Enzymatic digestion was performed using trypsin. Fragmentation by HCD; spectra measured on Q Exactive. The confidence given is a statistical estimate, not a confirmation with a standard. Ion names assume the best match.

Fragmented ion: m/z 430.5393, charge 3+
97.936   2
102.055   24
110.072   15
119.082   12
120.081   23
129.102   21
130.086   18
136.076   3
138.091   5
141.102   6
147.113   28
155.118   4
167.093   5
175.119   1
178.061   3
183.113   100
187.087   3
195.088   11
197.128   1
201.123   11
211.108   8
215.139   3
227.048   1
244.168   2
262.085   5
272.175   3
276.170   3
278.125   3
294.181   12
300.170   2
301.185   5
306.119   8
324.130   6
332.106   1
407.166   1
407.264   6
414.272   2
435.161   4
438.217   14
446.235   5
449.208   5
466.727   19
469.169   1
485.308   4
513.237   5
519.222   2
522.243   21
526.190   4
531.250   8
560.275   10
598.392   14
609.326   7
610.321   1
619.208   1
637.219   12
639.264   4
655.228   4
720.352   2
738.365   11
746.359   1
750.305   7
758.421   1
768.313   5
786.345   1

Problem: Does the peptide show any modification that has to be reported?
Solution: No, none.

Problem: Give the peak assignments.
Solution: y1 +K at 147.113, y2 +F at 294.181, y3 +L at 407.264, y5 +SD at 609.326, y6 +E at 738.365, y7²⁺ +H at 438.217, y8²⁺ +G at 466.727, y9²⁺ +E at 531.250, b7 at 768.313, y1-H2O at 129.102, y1-NH3 at 130.086, y2-H2O at 276.170, y6-H2O at 720.352, y9-H2O²⁺ at 522.243, b2-H2O at 211.108, b7-H2O at 750.305, a1 at 102.055, a2 at 201.123, GH-CO internal at 167.093, GH internal at 195.088, EGH-H2O internal at 306.119, EGH internal at 324.130, ESD internal at 332.106, HESD internal at 469.169, imm. H at 110.072, imm. F at 120.081

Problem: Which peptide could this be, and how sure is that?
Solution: EVEGHESDLFK
Estimated probability: 99%
Alternatives: none

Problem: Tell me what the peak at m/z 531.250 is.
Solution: m/z 531.250 is labelled y9²⁺, which refers to the last 9 residues (EGHESDLFK), charge 2+.

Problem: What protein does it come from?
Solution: Gelsolin-like domain-containing protein (NEMVEDRAFT_v1g243391, A7S7K4), residues 127 to 137.